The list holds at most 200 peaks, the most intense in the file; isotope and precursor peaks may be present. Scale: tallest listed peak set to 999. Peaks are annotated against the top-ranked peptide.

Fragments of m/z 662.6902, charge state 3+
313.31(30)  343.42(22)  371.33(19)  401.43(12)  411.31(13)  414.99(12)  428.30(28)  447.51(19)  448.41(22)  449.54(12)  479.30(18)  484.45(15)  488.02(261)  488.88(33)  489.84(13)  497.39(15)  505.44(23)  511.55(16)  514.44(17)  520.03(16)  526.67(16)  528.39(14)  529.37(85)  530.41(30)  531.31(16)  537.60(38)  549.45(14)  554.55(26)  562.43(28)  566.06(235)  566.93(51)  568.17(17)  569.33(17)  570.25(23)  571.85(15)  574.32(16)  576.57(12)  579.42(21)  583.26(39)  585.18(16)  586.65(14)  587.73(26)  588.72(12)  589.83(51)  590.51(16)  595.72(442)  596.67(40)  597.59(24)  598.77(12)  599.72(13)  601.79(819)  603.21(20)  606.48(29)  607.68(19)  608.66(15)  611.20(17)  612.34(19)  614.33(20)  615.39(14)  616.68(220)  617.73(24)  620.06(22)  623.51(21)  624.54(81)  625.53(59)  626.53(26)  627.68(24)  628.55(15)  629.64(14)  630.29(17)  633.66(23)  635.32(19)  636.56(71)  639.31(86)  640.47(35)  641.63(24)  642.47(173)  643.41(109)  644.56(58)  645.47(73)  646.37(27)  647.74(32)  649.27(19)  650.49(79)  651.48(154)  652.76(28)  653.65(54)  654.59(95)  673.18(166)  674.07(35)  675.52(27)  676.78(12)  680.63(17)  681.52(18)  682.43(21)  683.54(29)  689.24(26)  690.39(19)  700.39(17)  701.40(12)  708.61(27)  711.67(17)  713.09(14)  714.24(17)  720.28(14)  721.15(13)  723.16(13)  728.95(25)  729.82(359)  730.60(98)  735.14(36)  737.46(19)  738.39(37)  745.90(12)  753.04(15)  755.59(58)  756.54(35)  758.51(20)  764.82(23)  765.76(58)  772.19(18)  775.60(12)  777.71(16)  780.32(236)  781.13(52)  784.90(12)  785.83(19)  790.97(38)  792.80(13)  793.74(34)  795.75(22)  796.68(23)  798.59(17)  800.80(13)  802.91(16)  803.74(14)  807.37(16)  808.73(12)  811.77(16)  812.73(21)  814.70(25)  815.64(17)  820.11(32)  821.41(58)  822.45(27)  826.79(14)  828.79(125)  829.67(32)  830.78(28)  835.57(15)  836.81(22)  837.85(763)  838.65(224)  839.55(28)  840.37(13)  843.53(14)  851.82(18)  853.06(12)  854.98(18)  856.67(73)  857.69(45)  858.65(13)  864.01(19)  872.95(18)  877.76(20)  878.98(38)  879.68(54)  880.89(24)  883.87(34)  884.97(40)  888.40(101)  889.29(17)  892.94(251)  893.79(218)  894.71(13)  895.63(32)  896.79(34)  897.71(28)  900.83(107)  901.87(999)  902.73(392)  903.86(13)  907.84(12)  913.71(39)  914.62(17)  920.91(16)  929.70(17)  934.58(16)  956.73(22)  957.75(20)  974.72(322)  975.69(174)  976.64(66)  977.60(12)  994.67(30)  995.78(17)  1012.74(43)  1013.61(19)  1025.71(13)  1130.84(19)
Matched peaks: 313.31 is b3 | 428.30 is b4 | 488.02 is y8++ | 529.37 is b5 | 530.41 is b5 isotope | 566.06 is y10++ | 601.79 is y16+++ | 616.68 is y11++ | 639.31 is y17+++ | 642.47 is b6 | 673.18 is y12++ | 729.82 is y13++ | 780.32 is y14++ | 837.85 is y15++ | 892.94 is y16-NH3++ or y16-H2O++ | 901.87 is y16++ | 974.72 is y8 | 975.69 is y8 isotope
Ranking:
1. ALQDTIITGVPTTIDYHK (prob. 0.99)
Modifications: none | Elemental formula: C89H144N22O29 | Theoretical neutral mass: 1985.0470 Da | Intensity explained: 45% | Backbone bonds with an ion: 9 of 17 | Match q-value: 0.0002 | Measured neutral mass: 1985.049 Da

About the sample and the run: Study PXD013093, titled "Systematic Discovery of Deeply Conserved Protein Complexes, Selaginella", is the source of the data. This one is from Selaginella moellendorffii. Recorded for this sample: run type: fraction series; material: green tissue; extract: native protein extract, size exclusion chromatography; fraction: SEC fraction 12. Protease for the digest: trypsin. Which instrument? Orbitrap Fusion Lumos. Fragment m/z values are accurate only to about 0.5.